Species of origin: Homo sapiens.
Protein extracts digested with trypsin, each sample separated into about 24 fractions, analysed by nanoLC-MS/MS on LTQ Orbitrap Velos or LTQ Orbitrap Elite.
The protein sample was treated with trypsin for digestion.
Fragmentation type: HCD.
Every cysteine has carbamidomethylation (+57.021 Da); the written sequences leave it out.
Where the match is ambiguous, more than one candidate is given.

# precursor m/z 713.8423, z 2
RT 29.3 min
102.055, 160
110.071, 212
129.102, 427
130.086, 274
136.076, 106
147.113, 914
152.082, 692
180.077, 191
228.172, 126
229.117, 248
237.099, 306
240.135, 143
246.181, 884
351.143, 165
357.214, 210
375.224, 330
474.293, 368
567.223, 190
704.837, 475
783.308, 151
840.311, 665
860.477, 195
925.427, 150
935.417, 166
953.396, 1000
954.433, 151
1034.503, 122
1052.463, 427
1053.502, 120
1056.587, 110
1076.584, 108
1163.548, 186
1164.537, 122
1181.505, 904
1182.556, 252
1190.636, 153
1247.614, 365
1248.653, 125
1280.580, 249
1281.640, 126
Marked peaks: 147.113: y1; 246.181: y2; 375.224: y3; 474.293: y4; 860.477: y8; 1247.614: y12; 180.077: b1; 237.099: b2; 351.143: b3; 840.311: b8; 953.396: b9; 1052.463: b10; 1181.505: b11; 1280.580: b12; 129.102: y1-H2O; 130.086: y1-NH3; 228.172: y2-H2O; 357.214: y3-H2O; 152.082: a1; 704.837: p-H2O++; 229.117: internal VE; 102.055: imm E; 110.071: imm H
First choice: [Acetyl]-HGNTDSEGIVEVK
Confidence in the match: 99%
PTMs: acetylation on the N-terminus
Mass error: -2.5 ppm
Bonds covered: 9 of 12
From protein: Complement factor I (CFI, P05156)
Location: 118-130
Neutral mass: 1425.670 Da
Order not fixed by the main ion series: T4-D5, S6-G8